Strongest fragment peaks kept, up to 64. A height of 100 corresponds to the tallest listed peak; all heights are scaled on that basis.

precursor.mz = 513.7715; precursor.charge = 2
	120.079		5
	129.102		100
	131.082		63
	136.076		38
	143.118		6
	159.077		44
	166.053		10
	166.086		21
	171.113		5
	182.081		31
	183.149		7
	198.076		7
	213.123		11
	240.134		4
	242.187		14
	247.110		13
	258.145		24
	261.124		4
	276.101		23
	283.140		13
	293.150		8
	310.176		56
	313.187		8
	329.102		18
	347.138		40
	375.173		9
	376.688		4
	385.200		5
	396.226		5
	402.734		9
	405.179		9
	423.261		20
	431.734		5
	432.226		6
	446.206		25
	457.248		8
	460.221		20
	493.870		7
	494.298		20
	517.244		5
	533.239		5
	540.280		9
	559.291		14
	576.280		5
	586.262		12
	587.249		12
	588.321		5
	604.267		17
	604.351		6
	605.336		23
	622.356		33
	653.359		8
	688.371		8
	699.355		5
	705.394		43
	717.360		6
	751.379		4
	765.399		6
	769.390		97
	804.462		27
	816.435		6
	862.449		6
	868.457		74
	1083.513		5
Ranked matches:
  SAVM[Oxidation]QALKY (0.99)
Mods: oxidation on M4 | Mass error: +6.7 ppm | Intensity explained: 72% | Protein match: Lanosterol synthase (LSS, P48449) | Location: 535-543 | Organism: Homo sapiens | Measured neutral mass: 1025.528 Da | Residues the ladder does not order: S1-A2
Peak annotations: 182.08: y1, 310.18: y2, 423.26: y3, 494.30: y4, 622.36: y5, 769.39: y6, 385.20: y6++, 868.46: y7, 159.08: b2, 258.15: b3, 405.18: b4, 533.24: b5, 717.36: b7, 293.15: y2-NH3, 605.34: y5-NH3, 705.39: y6-CH4SO, 376.69: y6-NH3++, 804.46: y7-CH4SO, 240.13: b3-H2O, 540.28: b6-CH4SO, 586.26: b6-H2O, 587.25: b6-NH3, 653.36: b7-CH4SO, 699.36: b7-H2O, 131.08: a2, 143.12: internal-AV-CO, 171.11: internal-AV, 242.19: internal-LK, 247.11: internal-VM[Oxidation], 276.10: internal-M[Oxidation]Q, 313.19: internal-QAL, 347.14: internal-M[Oxidation]QA, 375.17: internal-VM[Oxidation]Q, 446.21: internal-AVM[Oxidation]Q, 460.22: internal-M[Oxidation]QAL, 136.08: immonium Y

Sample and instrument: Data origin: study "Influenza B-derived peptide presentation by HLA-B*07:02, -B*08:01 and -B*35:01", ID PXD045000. Sampled organism(s): Homo sapiens. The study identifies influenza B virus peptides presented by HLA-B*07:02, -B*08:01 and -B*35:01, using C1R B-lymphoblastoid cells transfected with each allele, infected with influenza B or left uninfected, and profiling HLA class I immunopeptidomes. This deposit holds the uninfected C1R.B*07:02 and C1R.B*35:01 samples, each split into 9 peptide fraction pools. Sample conditions: strain: C1R.B*35:01; material: B-lymphoblastoid cells; genotype: transfected with HLA-B*35:01; treatment: uninfected; extract: HLA class I peptides immunopurified with W6/32 antibody; fraction: pool 8. The analysis was done without digesting the sample with a protease. Note that the instrument was Q Exactive.